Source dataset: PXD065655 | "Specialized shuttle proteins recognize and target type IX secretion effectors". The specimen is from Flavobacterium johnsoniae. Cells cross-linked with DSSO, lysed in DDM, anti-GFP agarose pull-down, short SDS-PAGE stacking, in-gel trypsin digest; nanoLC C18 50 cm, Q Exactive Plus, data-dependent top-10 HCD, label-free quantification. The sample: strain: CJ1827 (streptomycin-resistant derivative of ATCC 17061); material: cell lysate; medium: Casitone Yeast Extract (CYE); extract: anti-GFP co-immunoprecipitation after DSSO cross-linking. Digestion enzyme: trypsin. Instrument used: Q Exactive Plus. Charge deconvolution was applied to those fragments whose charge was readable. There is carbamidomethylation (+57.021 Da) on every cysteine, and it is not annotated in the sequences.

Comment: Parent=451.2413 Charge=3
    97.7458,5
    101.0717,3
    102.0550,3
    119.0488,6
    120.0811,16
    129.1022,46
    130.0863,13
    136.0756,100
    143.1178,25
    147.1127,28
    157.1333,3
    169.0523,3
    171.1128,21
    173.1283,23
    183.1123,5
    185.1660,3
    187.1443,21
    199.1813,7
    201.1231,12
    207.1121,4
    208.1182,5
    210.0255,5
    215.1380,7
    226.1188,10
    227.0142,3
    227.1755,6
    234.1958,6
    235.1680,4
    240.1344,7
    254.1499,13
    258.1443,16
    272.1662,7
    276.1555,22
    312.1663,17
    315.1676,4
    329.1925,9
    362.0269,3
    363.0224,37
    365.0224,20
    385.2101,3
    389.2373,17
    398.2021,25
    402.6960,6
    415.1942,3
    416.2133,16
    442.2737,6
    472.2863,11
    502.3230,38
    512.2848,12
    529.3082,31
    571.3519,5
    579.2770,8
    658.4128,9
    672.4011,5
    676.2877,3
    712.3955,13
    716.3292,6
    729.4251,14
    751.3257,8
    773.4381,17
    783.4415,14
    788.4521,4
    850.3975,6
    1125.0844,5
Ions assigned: y1 +K 147.11 | y2 +E 276.16 | y3 +L 389.24 | y4 +L 502.32 | y6 +GV 658.41 | y7 +N(+0.98) 773.44 | b3 +KGE 315.17 | b4 +T 416.21 | b5 +Y 579.28 | b7 +N(+0.98)G 751.33 | b8 +V 850.40 | y1-H2O 129.10 | y1-NH3 130.09 | y2-H2O 258.14 | b4-H2O 398.20 | b6-H2O 676.29 | internal N(+0.98)GVL 385.21 | immonium E 102.06 | immonium Y 136.08
Peptide call: KGETYN(+0.98)GVLLEK, 99%
Mods: deamidation on N6
Chemical formula: C60H98N14O21
Mass error: -0.8 ppm
Explained intensity: 46%
Protein: Beta-barrel assembly machine subunit BamA (SAMN05444388_101222, A0A1M5G2H4)
Precursor neutral mass: 1350.702 Da